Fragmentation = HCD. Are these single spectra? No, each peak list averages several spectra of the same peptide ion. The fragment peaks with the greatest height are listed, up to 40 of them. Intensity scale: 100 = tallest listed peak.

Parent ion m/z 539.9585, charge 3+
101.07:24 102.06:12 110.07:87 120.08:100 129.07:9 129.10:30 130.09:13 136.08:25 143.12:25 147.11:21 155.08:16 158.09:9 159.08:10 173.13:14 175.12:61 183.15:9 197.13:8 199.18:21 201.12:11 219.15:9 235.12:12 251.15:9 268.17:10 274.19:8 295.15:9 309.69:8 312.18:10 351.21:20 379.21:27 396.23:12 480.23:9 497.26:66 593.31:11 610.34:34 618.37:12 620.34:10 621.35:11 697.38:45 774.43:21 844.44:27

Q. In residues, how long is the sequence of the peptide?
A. The peptide has 15 residues.

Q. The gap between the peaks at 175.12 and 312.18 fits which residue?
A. A gap of 137.06 fits histidine (H), residue mass 137.06.

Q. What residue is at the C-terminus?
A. It is arginine (R).

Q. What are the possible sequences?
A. GALHPGLQFSLGQHR
Assignment confidence: very high

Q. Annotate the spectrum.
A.
* 101.07 = a2
* 110.07 = imm(H)
* 120.08 = imm(F)
* 129.07 = b2
* 155.08 = int. PG
* 158.09 = y1-NH3
* 173.13 = int. SL-CO
* 175.12 = y1
* 201.12 = int. SL
* 235.12 = int. HP
* 251.15 = int. LH
* 268.17 = int. PGL
* 295.15 = y2-NH3
* 312.18 = y2
* 351.21 = a4
* 379.21 = b4
* 396.23 = int. PGLQ
* 480.23 = y4-NH3
* 497.26 = y4
* 593.31 = y5-NH3
* 610.34 = y5
* 620.34 = y11 2+
* 697.38 = y6
* 774.43 = b8
* 844.44 = y7